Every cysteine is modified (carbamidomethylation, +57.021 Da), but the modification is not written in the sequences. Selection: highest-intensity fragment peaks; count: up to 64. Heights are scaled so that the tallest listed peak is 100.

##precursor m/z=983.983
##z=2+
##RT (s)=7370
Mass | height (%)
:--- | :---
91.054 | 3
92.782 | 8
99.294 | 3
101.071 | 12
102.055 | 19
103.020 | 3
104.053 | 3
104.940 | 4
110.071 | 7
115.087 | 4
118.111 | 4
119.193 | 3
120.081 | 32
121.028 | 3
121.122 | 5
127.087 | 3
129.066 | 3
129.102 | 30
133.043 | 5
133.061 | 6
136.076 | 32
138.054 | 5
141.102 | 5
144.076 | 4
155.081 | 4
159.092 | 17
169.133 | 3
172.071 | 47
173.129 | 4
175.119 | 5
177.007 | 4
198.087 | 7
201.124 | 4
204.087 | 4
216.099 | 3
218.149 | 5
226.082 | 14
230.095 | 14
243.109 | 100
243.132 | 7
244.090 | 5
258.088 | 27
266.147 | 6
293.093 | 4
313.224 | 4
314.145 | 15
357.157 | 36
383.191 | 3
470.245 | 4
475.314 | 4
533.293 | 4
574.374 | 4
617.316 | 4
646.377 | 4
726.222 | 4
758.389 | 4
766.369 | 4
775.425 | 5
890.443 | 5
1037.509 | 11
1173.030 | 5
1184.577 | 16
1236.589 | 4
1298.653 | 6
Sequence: (+43.01)-QAAPCVLFFDELDSIAK - almost certain
Theoretical neutral mass: 1965.9506 Da; Matched intensity: 68%; Cleavages seen: 10 of 16; From protein: Transitional endoplasmic reticulum ATPase (VCP, P55072); Organism: Homo sapiens; Stretches of unproven order: P4-L7, D13-I15, A16-K17
Marked peaks: 101.071: imm Q | 102.055: imm E | 120.081: imm F | 129.102: y1-H2O+ | 133.043: imm C(cam) | 144.076: a1+ | 172.071: b1+ | 201.124: y2-NH3+ | 218.149: y2+ | 226.082: b2-NH3+ | 230.095: int(PC-CO) | 243.109: b2+ | 243.132: int(EL) | 258.088: int(PC) | 313.224: y3-H2O+ | 314.145: b3+ | 357.157: int(PCV) | 470.245: int(PCVL) | 533.293: y5+ | 646.377: y6+ | 758.389: y7-NH3+ | 775.425: y7+ | 890.443: y8+ | 1037.509: y9+ | 1184.577: y10+

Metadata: Species of origin: Homo sapiens. Sample conditions: material: exosomes. Digestion enzyme: trypsin. Fragment ions were generated by HCD.